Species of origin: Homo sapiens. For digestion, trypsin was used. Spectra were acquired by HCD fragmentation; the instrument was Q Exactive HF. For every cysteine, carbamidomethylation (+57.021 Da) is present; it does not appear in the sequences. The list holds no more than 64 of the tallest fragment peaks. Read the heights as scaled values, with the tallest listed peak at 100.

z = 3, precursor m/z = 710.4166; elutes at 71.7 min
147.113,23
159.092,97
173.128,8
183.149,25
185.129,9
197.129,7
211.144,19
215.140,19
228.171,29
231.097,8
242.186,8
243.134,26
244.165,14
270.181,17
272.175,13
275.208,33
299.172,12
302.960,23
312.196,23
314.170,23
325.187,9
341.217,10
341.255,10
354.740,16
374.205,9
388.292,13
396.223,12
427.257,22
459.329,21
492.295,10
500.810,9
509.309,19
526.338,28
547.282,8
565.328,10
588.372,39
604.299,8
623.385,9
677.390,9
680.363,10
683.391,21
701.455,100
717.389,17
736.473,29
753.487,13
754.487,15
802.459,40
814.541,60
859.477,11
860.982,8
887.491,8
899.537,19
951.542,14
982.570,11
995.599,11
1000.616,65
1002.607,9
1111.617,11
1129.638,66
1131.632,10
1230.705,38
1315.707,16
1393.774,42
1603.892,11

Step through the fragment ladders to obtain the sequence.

Precursor (3+) at m/z 710.4166: neutral mass 2128.228 Da.

With water plus a proton (19.018) as the starting point, the y ladder from the C-terminus reads:
y1 147.113: +128.095 = K
y2 275.208: +128.095 = K
y3 388.292: +113.084 = L/I
y4 459.329: +71.037 = A
y5 588.372: +129.043 = E
y6 701.455: +113.083 = L/I
y7 814.541: +113.086 = L/I
y8 1000.616: +186.075 = W
y10 1230.705: +230.089 = a gap that fits E + T, or M + V (order open)
y11 1393.774: +163.069 = Y
Remainder from the last y ion to MH+: 735.46 = an unresolved gap

b series, read from the N-terminus, beginning at a proton (1.007):
b2 228.171: +227.164 = a gap that fits K + V (order open)
b3 341.255: +113.084 = L/I
b5 526.338: +185.083 = a gap that fits A + N, or G + Q (order open)
b6 623.385: +97.047 = P
b7 736.473: +113.088 = L/I
b8 899.537: +163.064 = Y
b 1315.707: +416.170 = an unresolved gap

From these steps alone: <gap 227.164>L<gap 185.083>PLY<gap 230.089>WLLEALKK. L is written for L/I.

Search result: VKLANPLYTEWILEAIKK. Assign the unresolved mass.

VK weighs 227.163, for the gap of 227.164.
AN weighs 185.080, for the gap of 185.083.
TE weighs 230.090, for the gap of 230.089.
The whole peptide comes to 2128.230 Da, against 2128.228 measured.

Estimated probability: 99%
Annotation: 147.113 y1+; 275.208 y2+; 388.292 y3+; 459.329 y4+; 588.372 y5+; 701.455 y6+; 814.541 y7+; 1000.616 y8+; 500.810 y8++; 1230.705 y10+; 1393.774 y11+; 802.459 y13++; 859.477 y14++; 951.542 y16++; 228.171 b2+; 341.255 b3+; 526.338 b5+; 623.385 b6+; 312.196 b6++; 736.473 b7+; 899.537 b8+; 1315.707 b11+; 492.295 y8-NH3++; 211.144 b2-NH3+; 509.309 b5-NH3+; 982.570 b9-H2O+; 1111.617 b10-H2O+; 185.129 internal LA; 215.140 internal LE-CO; 231.097 internal TE; 242.186 internal KL; 243.134 internal LE; 299.172 internal LAN; 314.170 internal LEA; 325.187 internal NPL; 374.205 internal PLY; 396.223 internal LANP; 427.257 internal ILEA; 604.299 internal PLYTE; 159.092 imm(W)